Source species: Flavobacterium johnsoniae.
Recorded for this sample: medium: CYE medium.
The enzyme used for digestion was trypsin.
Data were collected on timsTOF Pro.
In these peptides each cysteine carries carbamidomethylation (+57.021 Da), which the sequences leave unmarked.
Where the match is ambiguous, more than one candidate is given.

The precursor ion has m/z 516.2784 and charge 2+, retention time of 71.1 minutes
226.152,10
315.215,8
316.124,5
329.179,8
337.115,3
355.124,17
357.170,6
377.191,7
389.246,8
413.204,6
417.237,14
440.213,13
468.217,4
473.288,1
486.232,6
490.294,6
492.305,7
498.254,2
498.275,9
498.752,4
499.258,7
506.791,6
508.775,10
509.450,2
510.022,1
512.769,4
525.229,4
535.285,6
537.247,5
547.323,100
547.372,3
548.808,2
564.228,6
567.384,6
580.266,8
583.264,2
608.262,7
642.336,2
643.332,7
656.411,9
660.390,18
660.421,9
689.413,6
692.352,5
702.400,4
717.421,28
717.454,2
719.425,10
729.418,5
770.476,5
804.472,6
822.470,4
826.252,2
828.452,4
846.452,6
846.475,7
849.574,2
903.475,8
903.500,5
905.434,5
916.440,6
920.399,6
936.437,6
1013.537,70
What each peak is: 389.246 [y3]; 490.294 [y4]; 547.323 [y5]; 717.421 [y7]; 846.475 [y8]; 903.500 [y9]; 828.452 [y8-18]; 355.124 [b4-17]; 468.217 [b5-17]; 525.229 [b6-17]; 329.179 [int. GLGT]
Suggested sequence: QGEGLGTLTR (50%); or QGEGIGTLTR (50%)
These differ only by I and L, which have the same mass.
Precursor neutral mass: 1030.542 Da